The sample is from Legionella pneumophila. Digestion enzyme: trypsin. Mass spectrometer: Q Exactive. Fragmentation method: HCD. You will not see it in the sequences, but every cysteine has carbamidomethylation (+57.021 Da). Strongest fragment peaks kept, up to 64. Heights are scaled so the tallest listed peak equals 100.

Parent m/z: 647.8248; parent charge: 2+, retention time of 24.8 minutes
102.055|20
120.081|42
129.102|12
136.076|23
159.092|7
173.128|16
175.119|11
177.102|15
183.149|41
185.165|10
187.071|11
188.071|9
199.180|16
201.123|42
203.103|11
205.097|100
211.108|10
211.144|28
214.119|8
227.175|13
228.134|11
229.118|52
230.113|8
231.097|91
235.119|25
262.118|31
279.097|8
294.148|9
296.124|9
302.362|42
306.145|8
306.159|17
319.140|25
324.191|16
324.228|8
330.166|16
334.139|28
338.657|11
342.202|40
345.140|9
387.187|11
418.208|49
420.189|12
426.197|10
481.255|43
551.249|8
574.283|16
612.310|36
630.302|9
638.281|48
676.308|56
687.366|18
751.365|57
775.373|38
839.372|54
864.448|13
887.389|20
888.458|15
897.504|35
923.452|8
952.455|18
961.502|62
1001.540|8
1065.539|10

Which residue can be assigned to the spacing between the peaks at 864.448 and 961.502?
Gap of 97.054 observed, consistent with residue mass 97.053 for proline (P).

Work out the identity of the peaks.
294.148: y2; 551.249: y4; 638.281: y5; 751.365: y6; 864.448: y7; 961.502: y8; 481.255: y8^2; 574.283: y10^2; 205.097: b2; 334.139: b3; 129.102: y1-H2O; 687.366: y6-CH4SO; 897.504: y8-CH4SO; 177.102: a2; 306.145: a3; 324.228: internal PIL; 345.140: internal SQE; 102.055: imm E; 120.081: imm F

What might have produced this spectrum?
FGEPILSQEM(+15.99)K [0.99]

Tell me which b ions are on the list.
b2 and b3.

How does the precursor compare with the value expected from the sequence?
The error is +5.8 ppm relative to the theoretical m/z of 647.8210.

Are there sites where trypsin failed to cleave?
No site was missed.

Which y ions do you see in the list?
y2, y4, y5, y6, y7, y8 and y10.